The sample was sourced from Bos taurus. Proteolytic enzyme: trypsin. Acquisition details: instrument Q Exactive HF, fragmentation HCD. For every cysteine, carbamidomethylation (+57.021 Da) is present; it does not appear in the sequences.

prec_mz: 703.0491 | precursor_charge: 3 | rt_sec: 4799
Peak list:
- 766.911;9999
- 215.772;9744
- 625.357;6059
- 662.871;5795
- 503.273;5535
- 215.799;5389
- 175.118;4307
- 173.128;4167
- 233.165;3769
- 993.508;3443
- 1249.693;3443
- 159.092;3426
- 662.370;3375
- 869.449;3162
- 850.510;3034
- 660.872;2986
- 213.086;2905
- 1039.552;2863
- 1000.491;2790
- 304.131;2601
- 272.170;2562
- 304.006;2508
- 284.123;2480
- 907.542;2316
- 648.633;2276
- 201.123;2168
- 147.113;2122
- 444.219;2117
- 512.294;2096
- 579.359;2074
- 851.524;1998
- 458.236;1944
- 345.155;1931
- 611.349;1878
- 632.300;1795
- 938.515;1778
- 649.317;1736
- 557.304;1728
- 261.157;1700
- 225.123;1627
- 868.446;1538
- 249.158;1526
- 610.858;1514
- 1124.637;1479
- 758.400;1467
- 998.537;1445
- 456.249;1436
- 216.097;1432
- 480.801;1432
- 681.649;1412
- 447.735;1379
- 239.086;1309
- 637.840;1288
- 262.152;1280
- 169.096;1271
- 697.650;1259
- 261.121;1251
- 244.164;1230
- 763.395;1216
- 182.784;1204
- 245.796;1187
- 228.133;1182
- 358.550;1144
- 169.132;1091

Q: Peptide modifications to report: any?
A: None to report.

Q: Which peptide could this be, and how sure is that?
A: IFNTVPDAPLTNAQLHLSR
Confidence: 0.99

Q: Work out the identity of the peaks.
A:
175.118 → y1
233.165 → a2
261.157 → b2
262.152 → y2
284.123 → int PDA
458.236 → b4-H2O
512.294 → y4
557.304 → b5-H2O
625.357 → y11 2+
660.872 → y12 2+
758.400 → y14-NH3 2+
766.911 → y14 2+
938.515 → y8
1039.552 → y9
1249.693 → y11

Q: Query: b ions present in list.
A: b2.

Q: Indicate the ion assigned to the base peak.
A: Assignment for m/z 766.911: y14 2+, i.e. the last 14 residues (PDAPLTNAQLHLSR), charge 2+.